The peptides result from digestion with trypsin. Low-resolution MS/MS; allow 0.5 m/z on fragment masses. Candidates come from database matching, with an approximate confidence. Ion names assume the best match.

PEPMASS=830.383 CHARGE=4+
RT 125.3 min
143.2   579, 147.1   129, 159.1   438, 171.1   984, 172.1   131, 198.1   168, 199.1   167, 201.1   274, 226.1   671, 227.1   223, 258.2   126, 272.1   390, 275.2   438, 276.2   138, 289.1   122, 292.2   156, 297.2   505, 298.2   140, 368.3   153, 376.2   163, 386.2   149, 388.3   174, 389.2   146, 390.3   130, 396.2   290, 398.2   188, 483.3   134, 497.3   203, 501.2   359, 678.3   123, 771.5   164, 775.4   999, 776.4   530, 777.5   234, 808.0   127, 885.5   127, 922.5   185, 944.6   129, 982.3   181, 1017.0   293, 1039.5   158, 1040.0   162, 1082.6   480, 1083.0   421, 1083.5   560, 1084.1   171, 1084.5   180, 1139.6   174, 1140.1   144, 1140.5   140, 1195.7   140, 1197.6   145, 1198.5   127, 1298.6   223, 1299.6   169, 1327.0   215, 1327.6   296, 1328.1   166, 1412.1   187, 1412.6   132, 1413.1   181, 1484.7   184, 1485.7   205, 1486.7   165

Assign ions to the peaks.
143.2: a2; 147.1: y1; 159.1: immonium W; 171.1: b2; 258.2: y2-17; 272.1: b3; 275.2: y2; 388.3: y6^2; 497.3: b5; 678.3: y5; 775.4: y6; 776.4: y6 iso1; 922.5: y7; 1082.6: y8 or y16^2; 1083.5: y26^3; 1197.6: y9; 1198.5: y9 iso1; 1298.6: y10; 1299.6: y10 iso1; 1327.0: y20^2; 1484.7: y11; 1485.7: y11 iso1

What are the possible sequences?
AVTPQAVSC[+57.0215]QLSDWYKWTDC[+57.0215]FPC[+57.0215]QDKK
Est. probability: 0.99

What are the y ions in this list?
y1, y2, y5, y6, y7, y9, y10, y11, y20 and y26.

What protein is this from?
Complement component C8 alpha chain (C8a, Q8K182), residues 31 to 57 (shared; other genes: 1).

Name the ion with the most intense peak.
That peak, m/z 775.4, is y6: the last 6 residues (PCQDKK), charge 1+.